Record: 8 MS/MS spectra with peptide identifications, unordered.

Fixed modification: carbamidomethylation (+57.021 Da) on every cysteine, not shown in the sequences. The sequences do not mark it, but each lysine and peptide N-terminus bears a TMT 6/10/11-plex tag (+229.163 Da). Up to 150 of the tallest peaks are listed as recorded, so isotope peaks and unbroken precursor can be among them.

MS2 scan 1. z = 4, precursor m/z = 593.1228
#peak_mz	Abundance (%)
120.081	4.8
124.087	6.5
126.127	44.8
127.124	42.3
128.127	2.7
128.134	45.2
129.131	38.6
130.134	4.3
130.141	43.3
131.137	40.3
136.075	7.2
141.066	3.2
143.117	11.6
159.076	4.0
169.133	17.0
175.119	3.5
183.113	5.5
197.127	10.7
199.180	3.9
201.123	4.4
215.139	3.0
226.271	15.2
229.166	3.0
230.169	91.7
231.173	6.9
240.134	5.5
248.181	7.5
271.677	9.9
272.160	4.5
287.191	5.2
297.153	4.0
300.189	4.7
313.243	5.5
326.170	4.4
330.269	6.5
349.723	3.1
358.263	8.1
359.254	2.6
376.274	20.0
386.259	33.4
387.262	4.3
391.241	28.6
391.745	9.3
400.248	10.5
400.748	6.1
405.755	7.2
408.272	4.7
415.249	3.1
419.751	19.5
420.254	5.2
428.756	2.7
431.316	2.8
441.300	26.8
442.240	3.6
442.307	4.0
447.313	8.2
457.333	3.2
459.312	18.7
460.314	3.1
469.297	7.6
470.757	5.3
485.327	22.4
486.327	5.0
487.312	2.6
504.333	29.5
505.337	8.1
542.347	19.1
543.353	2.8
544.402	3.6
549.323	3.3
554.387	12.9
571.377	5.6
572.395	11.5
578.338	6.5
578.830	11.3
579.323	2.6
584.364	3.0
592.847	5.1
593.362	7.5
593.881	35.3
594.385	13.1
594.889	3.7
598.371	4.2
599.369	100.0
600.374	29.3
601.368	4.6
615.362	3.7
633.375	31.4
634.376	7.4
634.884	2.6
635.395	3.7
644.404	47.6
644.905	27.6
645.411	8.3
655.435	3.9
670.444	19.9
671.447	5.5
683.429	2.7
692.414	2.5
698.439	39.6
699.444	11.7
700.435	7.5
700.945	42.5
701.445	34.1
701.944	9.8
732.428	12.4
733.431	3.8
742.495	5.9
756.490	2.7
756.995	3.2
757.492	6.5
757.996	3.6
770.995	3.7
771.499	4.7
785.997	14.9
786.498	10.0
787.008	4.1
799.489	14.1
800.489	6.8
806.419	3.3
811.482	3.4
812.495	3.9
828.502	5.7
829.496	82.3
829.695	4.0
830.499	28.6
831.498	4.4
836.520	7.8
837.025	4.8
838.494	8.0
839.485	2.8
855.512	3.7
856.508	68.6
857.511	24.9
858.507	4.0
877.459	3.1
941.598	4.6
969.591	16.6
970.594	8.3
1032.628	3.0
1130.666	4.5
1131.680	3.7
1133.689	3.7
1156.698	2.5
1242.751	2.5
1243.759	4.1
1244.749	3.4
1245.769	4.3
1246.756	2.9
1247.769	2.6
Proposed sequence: GVVGGVTGIITKPVEGAK
Probability correct: 99%
Modifications: only the fixed ones
Error: -1.7 ppm
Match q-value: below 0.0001
Peak assignments:
126.127  reporter
127.124  reporter
128.127  reporter
128.134  reporter
129.131  reporter
130.134  reporter
130.141  reporter
131.137  reporter
141.066  internal TG-H2O
159.076  internal TG
169.133  internal PV-CO
183.113  internal VT-H2O
197.127  internal PV
201.123  internal VT
215.139  internal IT
230.169  intact tag
231.173  intact tag isotope
272.160  internal TGI
287.191  b1
326.170  internal PVE
358.263  a2
376.274  y1
386.259  b2
387.262  b2 isotope
415.249  y6++
431.316  internal TK-CO
441.300  internal TK-H2O
442.307  internal TK-H2O isotope
447.313  y2
457.333  a3
459.312  internal TK
460.314  internal TK isotope
485.327  b3
486.327  b3 isotope
504.333  y3
505.337  y3 isotope
542.347  b4
543.353  b4 isotope
554.387  internal KPV
571.377  a5
572.395  internal ITK
599.369  b5
600.374  b5 isotope
615.362  y4-H2O
633.375  y4
634.376  y4 isotope
635.395  y8-H2O++
644.404  y8++
644.905  y8++ isotope
645.411  y8++ 2nd isotope
655.435  internal TKPV
670.444  a6
671.447  a6 isotope
683.429  internal KPVE
698.439  b6
699.444  b6 isotope
700.945  y9++
701.445  y9++ isotope
701.944  y9++ 2nd isotope
757.492  y10++
757.996  y10++ isotope
770.995  b12++
771.499  b12++ isotope
785.997  y11++
786.498  y11++ isotope
799.489  b7
800.489  b7 isotope
811.482  y6-H2O
829.496  y6
830.499  y6 isotope
831.498  y6 2nd isotope
836.520  y12++
837.025  y12++ isotope
838.494  b8-H2O
856.508  b8
857.511  b8 isotope
858.507  b8 2nd isotope
941.598  a9
969.591  b9
970.594  b9 isotope

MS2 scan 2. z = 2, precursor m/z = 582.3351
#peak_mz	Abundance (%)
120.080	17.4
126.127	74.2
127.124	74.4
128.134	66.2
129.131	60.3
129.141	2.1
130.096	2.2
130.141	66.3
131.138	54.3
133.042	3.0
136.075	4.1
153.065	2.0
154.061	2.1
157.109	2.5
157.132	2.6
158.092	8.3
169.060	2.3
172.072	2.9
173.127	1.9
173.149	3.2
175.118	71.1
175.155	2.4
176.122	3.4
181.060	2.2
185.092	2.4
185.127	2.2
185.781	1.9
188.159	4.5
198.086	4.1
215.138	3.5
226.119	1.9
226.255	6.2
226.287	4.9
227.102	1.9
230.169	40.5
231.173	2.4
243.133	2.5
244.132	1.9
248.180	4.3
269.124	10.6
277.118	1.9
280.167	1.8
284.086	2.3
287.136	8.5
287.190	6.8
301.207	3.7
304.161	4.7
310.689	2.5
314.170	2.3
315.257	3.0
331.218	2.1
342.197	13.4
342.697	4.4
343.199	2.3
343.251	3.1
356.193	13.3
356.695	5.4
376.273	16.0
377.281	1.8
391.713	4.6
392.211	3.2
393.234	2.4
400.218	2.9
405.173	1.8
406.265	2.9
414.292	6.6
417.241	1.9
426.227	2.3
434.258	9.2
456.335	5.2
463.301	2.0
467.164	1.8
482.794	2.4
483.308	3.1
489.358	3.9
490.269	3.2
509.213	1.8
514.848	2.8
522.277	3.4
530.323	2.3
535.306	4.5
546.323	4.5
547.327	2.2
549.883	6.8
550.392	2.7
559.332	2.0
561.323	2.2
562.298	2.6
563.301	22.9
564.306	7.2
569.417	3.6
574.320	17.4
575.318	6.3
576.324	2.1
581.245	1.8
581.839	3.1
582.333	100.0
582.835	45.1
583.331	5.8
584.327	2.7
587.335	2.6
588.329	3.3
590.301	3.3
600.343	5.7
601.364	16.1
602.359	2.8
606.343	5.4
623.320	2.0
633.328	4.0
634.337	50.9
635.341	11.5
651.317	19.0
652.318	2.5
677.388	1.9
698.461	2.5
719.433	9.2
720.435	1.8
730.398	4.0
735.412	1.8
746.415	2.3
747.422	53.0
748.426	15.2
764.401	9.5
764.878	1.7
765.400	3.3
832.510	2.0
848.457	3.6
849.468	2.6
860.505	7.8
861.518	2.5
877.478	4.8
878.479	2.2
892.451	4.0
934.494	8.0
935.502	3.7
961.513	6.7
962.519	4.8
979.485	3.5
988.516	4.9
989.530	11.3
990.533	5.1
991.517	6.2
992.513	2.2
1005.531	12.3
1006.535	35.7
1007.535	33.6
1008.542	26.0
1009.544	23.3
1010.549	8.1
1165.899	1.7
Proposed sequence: GFEALIER
Probability correct: 99%
Modifications: only the fixed ones
Error: +0.6 ppm
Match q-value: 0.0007
Peak assignments:
120.080  imm. F
126.127  reporter
127.124  reporter
128.134  reporter
129.131  reporter
129.141  reporter
130.141  reporter
131.138  reporter
157.109  y1-H2O
157.132  internal AL-CO
158.092  y1-NH3
175.118  y1
176.122  y1 isotope
185.127  internal AL
215.138  internal IE-CO
230.169  intact tag
231.173  intact tag isotope
243.133  internal IE
277.118  internal FE
287.136  y2-NH3
287.190  b1
304.161  y2
314.170  internal EAL
400.218  y3-NH3
406.265  a2
417.241  y3
434.258  b2
530.323  y4
535.306  a3
563.301  b3
564.306  b3 isotope
582.333  parent++
582.835  parent++ isotope
583.331  parent++ 2nd isotope
601.364  y5
606.343  a4
634.337  b4
635.341  b4 isotope
747.422  b5
748.426  b5 isotope
832.510  a6
860.505  b6
877.478  y7
878.479  y7 isotope

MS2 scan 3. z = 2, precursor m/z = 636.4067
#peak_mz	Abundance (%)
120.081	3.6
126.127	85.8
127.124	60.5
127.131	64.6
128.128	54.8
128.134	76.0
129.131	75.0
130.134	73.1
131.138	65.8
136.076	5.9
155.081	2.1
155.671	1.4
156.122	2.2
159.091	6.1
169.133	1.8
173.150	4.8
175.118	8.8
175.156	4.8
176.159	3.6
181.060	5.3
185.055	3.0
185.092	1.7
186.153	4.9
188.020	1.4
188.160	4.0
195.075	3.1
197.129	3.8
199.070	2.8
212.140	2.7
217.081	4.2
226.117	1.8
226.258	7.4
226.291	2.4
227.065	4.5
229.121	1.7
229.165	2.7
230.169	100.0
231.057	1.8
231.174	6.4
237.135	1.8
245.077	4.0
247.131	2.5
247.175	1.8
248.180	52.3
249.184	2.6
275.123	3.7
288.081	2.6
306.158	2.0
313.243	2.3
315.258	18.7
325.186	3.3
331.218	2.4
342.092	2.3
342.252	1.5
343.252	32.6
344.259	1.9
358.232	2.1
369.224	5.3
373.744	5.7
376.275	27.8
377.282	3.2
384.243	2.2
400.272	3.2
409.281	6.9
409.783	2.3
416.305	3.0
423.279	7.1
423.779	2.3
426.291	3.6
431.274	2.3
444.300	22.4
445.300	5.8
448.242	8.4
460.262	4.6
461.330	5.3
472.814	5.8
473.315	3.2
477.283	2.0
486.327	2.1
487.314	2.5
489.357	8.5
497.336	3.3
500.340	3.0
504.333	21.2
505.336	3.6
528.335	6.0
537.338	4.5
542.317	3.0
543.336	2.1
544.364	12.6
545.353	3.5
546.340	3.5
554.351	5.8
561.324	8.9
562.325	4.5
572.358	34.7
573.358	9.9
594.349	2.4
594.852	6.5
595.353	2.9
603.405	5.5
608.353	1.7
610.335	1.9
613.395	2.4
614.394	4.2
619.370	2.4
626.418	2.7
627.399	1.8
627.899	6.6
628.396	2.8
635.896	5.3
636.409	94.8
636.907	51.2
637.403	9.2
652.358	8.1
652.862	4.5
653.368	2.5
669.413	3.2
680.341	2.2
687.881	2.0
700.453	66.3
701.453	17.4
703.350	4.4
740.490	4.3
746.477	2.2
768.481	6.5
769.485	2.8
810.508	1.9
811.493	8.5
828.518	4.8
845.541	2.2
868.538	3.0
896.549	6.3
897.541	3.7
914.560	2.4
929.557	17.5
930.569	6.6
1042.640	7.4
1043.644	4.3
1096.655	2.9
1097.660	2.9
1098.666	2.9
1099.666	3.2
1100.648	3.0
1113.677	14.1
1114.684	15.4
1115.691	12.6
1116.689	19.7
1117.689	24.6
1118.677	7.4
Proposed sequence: LTQPVQK
Probability correct: 99%
Modifications: only the fixed ones
Error: -2.1 ppm
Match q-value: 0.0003
Peak assignments:
126.127  reporter
127.124  reporter
127.131  reporter
128.128  reporter
128.134  reporter
129.131  reporter
130.134  reporter
131.138  reporter
230.169  intact tag
231.174  intact tag isotope
315.258  a1
325.186  internal QPV
343.252  b1
376.275  y1
416.305  a2
426.291  b2-H2O
444.300  b2
445.300  b2 isotope
487.314  y2-NH3
504.333  y2
505.336  y2 isotope
544.364  a3
554.351  b3-H2O
572.358  b3
573.358  b3 isotope
603.405  y3
627.399  parent-H2O++
627.899  parent-NH3++
628.396  parent-NH3++ isotope
636.409  parent++
636.907  parent++ isotope
669.413  b4
700.453  y4
701.453  y4 isotope
740.490  a5
768.481  b5
769.485  b5 isotope
811.493  y5-NH3
828.518  y5
868.538  a6
896.549  b6
929.557  y6

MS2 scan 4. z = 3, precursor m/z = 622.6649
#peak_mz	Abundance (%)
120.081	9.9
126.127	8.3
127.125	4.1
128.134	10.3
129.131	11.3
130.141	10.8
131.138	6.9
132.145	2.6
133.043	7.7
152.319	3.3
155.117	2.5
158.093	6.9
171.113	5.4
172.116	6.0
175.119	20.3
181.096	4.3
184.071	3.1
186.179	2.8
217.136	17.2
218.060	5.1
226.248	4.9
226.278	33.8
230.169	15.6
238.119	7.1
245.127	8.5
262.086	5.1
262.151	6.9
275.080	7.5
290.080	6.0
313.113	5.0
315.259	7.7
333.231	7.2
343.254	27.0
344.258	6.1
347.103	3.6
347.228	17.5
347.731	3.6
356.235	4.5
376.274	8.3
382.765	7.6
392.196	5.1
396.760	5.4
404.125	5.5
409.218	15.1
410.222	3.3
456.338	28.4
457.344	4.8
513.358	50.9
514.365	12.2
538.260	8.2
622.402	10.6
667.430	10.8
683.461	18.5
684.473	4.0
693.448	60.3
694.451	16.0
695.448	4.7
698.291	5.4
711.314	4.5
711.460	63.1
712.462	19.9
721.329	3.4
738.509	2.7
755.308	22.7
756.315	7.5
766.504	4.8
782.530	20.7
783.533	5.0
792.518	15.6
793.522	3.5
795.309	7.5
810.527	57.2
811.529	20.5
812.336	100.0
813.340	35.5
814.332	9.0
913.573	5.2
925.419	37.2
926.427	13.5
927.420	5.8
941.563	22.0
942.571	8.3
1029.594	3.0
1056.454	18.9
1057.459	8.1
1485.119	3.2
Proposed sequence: LLGPTVMLGGCEFSR
Probability correct: 99%
Modifications: only the fixed ones
Error: -0.7 ppm
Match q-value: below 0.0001
Peak assignments:
120.081  imm. F
126.127  reporter
127.125  reporter
128.134  reporter
129.131  reporter
130.141  reporter
131.138  reporter
133.043  imm. C(cam)
158.093  y1-NH3
171.113  internal LG
175.119  y1
218.060  internal GC
230.169  intact tag
245.127  y2-NH3
262.086  internal CE-CO
262.151  y2
275.080  internal GGC
290.080  internal CE
315.259  a1
343.254  b1
344.258  b1 isotope
347.103  internal GCE
392.196  y3-NH3
404.125  internal GGCE
409.218  y3
410.222  y3 isotope
456.338  b2
457.344  b2 isotope
513.358  b3
514.365  b3 isotope
538.260  y4
683.461  a5
693.448  b5-H2O
694.451  b5-H2O isotope
695.448  b5-H2O 2nd isotope
698.291  y5
711.460  b5
712.462  b5 isotope
755.308  y6
756.315  y6 isotope
782.530  a6
783.533  a6 isotope
792.518  b6-H2O
793.522  b6-H2O isotope
795.309  y7-NH3
810.527  b6
811.529  b6 isotope
812.336  y7
813.340  y7 isotope
913.573  a7
925.419  y8
926.427  y8 isotope
941.563  b7
942.571  b7 isotope
1056.454  y9
1057.459  y9 isotope

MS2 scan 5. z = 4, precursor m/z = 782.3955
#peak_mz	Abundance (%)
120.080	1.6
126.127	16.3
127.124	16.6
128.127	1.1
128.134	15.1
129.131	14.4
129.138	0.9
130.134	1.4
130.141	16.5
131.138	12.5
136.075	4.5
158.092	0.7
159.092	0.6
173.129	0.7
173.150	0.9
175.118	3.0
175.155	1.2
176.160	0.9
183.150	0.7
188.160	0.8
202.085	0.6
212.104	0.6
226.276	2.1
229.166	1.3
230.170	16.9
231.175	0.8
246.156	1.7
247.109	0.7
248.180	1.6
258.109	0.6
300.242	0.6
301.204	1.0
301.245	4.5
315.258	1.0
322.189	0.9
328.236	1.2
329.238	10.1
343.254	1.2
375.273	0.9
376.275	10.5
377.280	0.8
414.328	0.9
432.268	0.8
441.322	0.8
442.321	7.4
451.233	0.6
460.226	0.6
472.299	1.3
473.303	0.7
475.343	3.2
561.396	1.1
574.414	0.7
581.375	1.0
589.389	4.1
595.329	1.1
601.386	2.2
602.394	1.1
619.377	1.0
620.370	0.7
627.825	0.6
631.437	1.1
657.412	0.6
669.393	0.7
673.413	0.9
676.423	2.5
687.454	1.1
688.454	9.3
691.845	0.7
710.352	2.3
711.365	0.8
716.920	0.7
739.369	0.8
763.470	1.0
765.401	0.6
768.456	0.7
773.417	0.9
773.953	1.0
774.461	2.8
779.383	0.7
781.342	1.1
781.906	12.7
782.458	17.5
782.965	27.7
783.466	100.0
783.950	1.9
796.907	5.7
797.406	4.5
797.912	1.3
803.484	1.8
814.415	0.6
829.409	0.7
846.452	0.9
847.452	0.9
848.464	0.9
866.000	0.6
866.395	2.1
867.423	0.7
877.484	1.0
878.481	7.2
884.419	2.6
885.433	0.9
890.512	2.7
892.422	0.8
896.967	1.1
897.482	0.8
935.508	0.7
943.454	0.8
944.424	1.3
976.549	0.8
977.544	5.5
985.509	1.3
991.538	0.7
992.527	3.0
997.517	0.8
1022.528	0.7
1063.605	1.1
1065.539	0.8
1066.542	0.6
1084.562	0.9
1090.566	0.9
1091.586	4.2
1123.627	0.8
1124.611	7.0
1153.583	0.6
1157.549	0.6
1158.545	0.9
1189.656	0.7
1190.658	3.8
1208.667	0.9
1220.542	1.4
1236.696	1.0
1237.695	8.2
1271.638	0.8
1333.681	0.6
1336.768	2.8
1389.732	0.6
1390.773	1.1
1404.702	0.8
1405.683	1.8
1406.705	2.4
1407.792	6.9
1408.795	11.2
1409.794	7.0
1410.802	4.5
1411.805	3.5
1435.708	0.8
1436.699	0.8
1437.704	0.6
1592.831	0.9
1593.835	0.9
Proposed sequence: TTYDSSLSSYTVPLEKDNSEEFR
Probability correct: 90%
Modifications: only the fixed ones
Error: +2.6 ppm
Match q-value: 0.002
Peak assignments:
120.080  imm. F
126.127  reporter
127.124  reporter
128.127  reporter
128.134  reporter
129.131  reporter
129.138  reporter
130.134  reporter
130.141  reporter
131.138  reporter
136.075  imm. Y
158.092  y1-NH3
175.118  y1
230.170  intact tag
231.175  intact tag isotope
322.189  y2
432.268  b2
451.233  y3
595.329  b3
691.845  y9++
710.352  b4
739.369  y10-H2O++
779.383  b5-H2O
796.907  y11++
797.406  y11++ isotope
797.912  y11++ 2nd isotope
846.452  y12++
866.395  b6-H2O
884.419  b6
896.967  y13++
997.517  b7
1065.539  y16++
1084.562  b8
1153.583  b9-H2O
1435.708  b11
1436.699  b11 isotope
1437.704  b11 2nd isotope
1592.831  y11
1593.835  y11 isotope

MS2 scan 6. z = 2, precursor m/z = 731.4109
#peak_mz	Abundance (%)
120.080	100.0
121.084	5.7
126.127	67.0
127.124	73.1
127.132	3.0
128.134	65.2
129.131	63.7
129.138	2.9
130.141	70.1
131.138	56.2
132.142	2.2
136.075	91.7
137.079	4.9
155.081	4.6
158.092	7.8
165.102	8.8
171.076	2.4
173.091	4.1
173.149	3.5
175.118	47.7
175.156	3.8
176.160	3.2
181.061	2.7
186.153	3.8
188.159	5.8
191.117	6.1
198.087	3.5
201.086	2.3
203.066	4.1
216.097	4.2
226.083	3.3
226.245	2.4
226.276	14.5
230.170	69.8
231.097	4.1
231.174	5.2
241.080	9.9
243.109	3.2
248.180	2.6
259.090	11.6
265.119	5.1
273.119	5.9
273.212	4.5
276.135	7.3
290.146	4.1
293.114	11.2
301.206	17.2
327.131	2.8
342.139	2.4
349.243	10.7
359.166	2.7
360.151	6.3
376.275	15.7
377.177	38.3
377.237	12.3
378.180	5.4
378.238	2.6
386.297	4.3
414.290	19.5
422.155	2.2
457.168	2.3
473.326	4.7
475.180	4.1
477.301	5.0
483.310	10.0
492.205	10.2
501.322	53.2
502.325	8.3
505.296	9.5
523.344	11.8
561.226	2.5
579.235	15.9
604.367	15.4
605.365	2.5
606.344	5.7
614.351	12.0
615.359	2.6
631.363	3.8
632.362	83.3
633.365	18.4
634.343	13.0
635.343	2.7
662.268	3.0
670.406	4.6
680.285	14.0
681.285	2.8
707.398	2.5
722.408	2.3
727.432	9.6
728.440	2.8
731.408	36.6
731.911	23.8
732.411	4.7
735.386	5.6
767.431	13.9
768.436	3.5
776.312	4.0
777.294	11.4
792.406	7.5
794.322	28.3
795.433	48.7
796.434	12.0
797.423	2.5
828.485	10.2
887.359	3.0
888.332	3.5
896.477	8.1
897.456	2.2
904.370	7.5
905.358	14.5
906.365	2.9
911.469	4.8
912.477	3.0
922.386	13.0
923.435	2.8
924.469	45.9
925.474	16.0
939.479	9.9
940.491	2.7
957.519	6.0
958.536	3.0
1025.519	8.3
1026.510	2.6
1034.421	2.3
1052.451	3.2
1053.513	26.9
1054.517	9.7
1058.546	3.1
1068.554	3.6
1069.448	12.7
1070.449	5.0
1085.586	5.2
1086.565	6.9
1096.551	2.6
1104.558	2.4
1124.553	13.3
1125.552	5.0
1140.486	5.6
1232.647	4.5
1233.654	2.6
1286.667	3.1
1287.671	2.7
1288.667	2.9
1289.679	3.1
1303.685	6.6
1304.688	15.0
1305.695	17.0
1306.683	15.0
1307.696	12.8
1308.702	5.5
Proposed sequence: FQETGFFK
Probability correct: 99%
Modifications: only the fixed ones
Error: +0.2 ppm
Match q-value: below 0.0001
Peak assignments:
120.080  imm. F
121.084  imm. F isotope
126.127  reporter
127.124  reporter
127.132  reporter
128.134  reporter
129.131  reporter
129.138  reporter
130.141  reporter
131.138  reporter
132.142  reporter isotope
230.170  intact tag
231.174  intact tag isotope
349.243  a1
376.275  y1
377.237  b1
378.238  b1 isotope
477.301  a2
505.296  b2
523.344  y2
606.344  a3
634.343  b3
635.343  b3 isotope
670.406  y3
722.408  parent-H2O++
727.432  y4
728.440  y4 isotope
731.408  parent++
731.911  parent++ isotope
732.411  parent++ 2nd isotope
735.386  b4
792.406  b5
828.485  y5
939.479  b6
957.519  y6
1085.586  y7

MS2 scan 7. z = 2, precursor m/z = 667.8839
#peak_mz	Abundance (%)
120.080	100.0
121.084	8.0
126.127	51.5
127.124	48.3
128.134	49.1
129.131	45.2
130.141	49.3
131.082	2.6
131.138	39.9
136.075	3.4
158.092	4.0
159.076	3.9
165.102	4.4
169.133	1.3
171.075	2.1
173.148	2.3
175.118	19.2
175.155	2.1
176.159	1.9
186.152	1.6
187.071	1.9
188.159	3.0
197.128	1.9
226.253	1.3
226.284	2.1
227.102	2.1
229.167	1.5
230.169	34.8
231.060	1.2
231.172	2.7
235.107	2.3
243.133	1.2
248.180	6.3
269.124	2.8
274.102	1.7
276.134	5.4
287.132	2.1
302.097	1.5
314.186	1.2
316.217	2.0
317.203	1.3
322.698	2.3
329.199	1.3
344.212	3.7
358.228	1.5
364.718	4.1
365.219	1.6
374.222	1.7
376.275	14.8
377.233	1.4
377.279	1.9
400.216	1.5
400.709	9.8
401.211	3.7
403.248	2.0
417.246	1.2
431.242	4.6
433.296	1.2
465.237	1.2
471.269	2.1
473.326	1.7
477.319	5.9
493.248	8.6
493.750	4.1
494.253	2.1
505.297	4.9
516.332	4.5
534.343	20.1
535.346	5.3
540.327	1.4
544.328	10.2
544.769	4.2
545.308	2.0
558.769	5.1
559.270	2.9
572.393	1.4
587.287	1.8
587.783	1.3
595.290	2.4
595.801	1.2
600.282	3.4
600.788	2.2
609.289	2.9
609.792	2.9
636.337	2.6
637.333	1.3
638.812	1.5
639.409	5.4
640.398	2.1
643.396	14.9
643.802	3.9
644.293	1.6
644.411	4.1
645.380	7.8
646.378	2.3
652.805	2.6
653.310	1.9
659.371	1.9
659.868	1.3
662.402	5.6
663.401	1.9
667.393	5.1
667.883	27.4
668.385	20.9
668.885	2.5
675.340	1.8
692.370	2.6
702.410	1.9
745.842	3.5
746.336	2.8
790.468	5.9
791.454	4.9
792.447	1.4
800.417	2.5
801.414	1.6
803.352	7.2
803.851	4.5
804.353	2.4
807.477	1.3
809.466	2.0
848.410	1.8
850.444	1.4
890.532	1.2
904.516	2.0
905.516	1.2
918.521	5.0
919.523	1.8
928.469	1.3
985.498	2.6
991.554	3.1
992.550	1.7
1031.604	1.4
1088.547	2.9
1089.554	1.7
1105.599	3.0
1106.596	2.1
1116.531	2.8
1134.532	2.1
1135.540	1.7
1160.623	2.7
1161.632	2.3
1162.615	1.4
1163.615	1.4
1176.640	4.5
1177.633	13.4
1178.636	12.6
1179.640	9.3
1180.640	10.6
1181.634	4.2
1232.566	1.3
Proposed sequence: NSLVFQLER
Probability correct: 99%
Modifications: only the fixed ones
Error: -1.8 ppm
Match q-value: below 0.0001
Peak assignments:
120.080  imm. F
121.084  imm. F isotope
126.127  reporter
127.124  reporter
128.134  reporter
129.131  reporter
130.141  reporter
131.138  reporter
158.092  y1-NH3
175.118  y1
230.169  intact tag
231.172  intact tag isotope
287.132  y2-NH3
316.217  a1
344.212  b1
400.216  y3-NH3
403.248  a2
417.246  y3
431.242  b2
516.332  a3
544.328  b3
545.308  y4
643.396  b4
659.371  parent-NH3++
659.868  parent-NH3++ isotope
667.883  parent++
668.385  parent++ isotope
668.885  parent++ 2nd isotope
675.340  y5-NH3
692.370  y5
790.468  b5
890.532  a6
904.516  y7
905.516  y7 isotope
918.521  b6
919.523  b6 isotope
991.554  y8
992.550  y8 isotope
1031.604  b7

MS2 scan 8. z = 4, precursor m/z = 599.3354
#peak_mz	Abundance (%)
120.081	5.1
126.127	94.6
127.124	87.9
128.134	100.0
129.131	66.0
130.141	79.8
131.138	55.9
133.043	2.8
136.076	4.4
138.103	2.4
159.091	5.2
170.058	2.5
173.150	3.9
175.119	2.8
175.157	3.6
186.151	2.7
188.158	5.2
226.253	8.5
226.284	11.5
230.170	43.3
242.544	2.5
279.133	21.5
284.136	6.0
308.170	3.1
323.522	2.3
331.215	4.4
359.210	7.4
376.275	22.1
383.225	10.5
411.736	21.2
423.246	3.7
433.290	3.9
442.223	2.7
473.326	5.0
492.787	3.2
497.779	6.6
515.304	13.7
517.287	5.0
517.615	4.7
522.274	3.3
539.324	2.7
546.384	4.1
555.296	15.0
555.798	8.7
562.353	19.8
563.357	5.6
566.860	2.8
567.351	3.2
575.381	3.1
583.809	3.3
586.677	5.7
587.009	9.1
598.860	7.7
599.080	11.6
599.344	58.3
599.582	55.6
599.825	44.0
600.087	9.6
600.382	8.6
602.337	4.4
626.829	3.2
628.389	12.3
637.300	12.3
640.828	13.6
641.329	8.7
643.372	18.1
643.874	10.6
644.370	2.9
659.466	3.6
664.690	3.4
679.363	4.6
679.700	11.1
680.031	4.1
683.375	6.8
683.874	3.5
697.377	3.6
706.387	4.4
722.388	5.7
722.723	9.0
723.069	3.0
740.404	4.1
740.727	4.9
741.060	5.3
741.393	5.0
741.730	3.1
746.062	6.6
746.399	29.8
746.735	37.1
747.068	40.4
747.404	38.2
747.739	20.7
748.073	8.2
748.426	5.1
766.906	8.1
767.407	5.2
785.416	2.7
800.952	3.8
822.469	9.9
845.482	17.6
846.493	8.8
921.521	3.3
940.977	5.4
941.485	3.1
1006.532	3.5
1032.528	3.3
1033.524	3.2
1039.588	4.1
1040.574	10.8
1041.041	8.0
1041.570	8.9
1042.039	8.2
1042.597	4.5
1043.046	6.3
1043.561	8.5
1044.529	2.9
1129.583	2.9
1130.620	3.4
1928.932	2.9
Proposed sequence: EYDKDGNLRPWWK
Probability correct: 99%
Modifications: only the fixed ones
Error: +1.0 ppm
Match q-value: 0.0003
Peak assignments:
126.127  reporter
127.124  reporter
128.134  reporter
129.131  reporter
130.141  reporter
131.138  reporter
136.076  imm. Y
159.091  imm. W
230.170  intact tag
331.215  a1
359.210  b1
376.275  y1
423.246  y4++
492.787  y5-NH3++
497.779  b4++
517.287  b9+++
522.274  b2
555.296  b5++
555.798  b5++ isotope
562.353  y2
563.357  y2 isotope
583.809  b6++
586.677  y10+++
587.009  y10+++ isotope
637.300  b3
640.828  b7++
641.329  b7++ isotope
643.372  y8++
643.874  y8++ isotope
644.370  y8++ 2nd isotope
679.363  y12+++
697.377  b8++
748.426  y3
766.906  b9-NH3++
767.407  b9-NH3++ isotope
845.482  y4

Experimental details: The sample was taken from Homo sapiens. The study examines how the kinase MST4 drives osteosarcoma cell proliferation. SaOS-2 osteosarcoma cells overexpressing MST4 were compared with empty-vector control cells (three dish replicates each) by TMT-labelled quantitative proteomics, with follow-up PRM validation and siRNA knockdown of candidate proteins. Experimental condition: strain: SaOS-2; material: osteosarcoma cells; tmt mix: MST4 overexpression and empty vector control, three replicates each. Proteolysis was carried out with trypsin. The fragmentation method was HCD, and the measurements were made on Orbitrap Fusion.